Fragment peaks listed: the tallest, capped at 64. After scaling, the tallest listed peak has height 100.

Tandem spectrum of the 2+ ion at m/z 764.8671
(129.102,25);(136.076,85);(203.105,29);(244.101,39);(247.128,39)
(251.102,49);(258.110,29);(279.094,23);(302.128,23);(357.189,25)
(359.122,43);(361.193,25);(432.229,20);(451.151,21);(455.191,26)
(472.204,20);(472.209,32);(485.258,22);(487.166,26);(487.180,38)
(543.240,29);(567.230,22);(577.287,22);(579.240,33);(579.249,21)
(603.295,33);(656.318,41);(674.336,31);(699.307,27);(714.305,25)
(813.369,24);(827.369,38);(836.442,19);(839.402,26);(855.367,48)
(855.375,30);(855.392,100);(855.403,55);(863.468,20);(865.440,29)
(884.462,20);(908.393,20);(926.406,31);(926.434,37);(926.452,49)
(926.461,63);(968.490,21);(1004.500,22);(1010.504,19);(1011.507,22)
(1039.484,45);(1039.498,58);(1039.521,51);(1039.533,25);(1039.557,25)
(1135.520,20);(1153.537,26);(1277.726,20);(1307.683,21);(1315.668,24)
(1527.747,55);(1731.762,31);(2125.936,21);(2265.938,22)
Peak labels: imm(Y) 136.076; y_2 247.128; a_2 251.102; b_2 279.094; int NED 359.122; b_8-NH3++ 455.191; y_4-H2O 472.204; b_10++ 577.287; b_5 579.240; y_5 603.295; y_6-H2O 656.318; y_6 674.336; b_12++ 699.307; b_7 855.392; b_8-H2O 908.393; b_8 926.434; a_9 1011.507; b_9 1039.498; b_10-H2O 1135.520; b_10 1153.537
Match: YDGKDYIALNEDL
Estimated probability: 0.50
Next best: YDGKDYLALNEDL (0.50)
I/L variants: identical fragment masses.
Observed mass: 1527.720 Da

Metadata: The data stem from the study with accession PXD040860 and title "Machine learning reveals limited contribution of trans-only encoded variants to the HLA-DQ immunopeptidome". The sample under study is from Homo sapiens. Conditions of this sample: run type: fraction series; strain: IHW09023; material: HLA-homozygous B lymphoblastoid cells; medium: RPMI with 15% fetal bovine serum and sodium pyruvate; extract: HLA-DQ-bound peptides (SPVL3 antibody affinity eluate); fraction: RP-HPLC fraction 22. The analysis was done without digesting the sample with a protease. These spectra were measured on TripleTOF 5600.